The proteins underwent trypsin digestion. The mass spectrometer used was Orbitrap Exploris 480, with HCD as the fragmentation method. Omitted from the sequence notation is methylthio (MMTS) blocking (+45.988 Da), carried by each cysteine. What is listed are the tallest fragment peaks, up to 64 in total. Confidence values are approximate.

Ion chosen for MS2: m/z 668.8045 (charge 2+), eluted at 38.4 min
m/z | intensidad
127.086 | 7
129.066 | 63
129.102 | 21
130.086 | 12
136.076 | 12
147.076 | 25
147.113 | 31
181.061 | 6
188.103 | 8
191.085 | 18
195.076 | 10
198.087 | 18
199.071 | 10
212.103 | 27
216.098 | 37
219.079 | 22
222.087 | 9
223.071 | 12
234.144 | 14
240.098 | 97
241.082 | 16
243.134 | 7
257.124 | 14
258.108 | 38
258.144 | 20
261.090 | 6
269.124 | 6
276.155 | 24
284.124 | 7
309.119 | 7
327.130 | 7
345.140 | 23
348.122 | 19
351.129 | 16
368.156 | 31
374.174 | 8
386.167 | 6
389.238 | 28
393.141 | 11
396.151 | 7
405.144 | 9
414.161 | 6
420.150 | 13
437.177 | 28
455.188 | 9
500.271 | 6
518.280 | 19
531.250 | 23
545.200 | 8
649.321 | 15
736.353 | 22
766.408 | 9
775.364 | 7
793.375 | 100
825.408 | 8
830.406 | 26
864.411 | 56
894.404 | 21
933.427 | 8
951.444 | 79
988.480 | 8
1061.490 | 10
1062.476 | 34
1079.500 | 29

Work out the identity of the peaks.
129.066 -> internal AG | 129.102 -> y1-H2O | 130.086 -> y1-NH3 | 147.113 -> y1 | 188.103 -> internal QS-CO | 191.085 -> internal SM-CO | 198.087 -> internal QS-H2O | 216.098 -> internal QS | 219.079 -> internal SM | 240.098 -> b2-H2O | 241.082 -> b2-NH3 | 243.134 -> internal EL | 257.124 -> internal QQ | 258.108 -> b2 | 258.144 -> y2-H2O | 261.090 -> internal ME | 276.155 -> y2 | 348.122 -> internal SME | 368.156 -> b3-H2O | 374.174 -> internal MEL | 386.167 -> b3 | 389.238 -> y3 | 405.144 -> internal GSME | 455.188 -> b4-H2O | 500.271 -> y4-H2O | 518.280 -> y4 | 531.250 -> y10-H2O++ | 649.321 -> y5 | 736.353 -> y6 | 775.364 -> y7-H2O | 793.375 -> y7 | 864.411 -> y8 | 933.427 -> y9-H2O | 951.444 -> y9 | 1061.490 -> y10-H2O | 1062.476 -> y10-NH3 | 1079.500 -> y10

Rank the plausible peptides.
{"EQQSAGSMELEK": "99%"}